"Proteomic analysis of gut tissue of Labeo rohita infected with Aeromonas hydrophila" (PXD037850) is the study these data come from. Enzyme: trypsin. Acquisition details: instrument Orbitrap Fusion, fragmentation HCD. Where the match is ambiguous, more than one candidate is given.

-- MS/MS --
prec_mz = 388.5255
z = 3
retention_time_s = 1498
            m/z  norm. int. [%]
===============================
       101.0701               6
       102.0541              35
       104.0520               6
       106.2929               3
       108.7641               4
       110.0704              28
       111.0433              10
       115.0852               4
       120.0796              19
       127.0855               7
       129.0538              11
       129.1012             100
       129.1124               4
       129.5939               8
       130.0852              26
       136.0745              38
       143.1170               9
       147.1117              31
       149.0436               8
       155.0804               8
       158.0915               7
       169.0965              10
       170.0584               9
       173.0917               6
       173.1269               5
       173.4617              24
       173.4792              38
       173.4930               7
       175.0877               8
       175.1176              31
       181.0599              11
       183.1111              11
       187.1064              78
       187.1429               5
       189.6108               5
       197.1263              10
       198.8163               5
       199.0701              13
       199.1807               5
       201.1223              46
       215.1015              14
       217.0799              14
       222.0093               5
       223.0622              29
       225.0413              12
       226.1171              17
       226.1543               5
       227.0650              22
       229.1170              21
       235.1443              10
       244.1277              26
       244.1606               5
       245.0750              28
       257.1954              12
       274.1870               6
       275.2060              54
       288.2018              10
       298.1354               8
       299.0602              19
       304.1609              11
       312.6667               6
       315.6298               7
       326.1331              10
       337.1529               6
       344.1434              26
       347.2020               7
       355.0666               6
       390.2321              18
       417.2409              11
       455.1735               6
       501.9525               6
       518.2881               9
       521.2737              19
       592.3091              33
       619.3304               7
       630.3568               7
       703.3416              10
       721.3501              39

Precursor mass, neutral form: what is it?
The calculation (m/z − 1.00728) × 3 returns 1162.555 Da.

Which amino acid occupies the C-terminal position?
Lysine, written K.

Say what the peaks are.
y1 +K = 147.1117 | y2 +K = 275.2060 | y3 +D = 390.2321 | y4 +M = 521.2737 | y5 +A = 592.3091 | y6 +E = 721.3501 | b2 +VE = 229.1170 | b3 +D = 344.1434 | y1-H2O = 129.1012 | y1-NH3 = 130.0852 | y2-H2O = 257.1954 | y2-NH3++ = 129.5939 | y3-NH3++ = 187.1064 | y6-H2O = 703.3416 | b3-H2O = 326.1331 | a2 = 201.1223 | immonium E = 102.0541 | immonium M = 104.0520

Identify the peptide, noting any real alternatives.
VEDVEAMDKK - 99%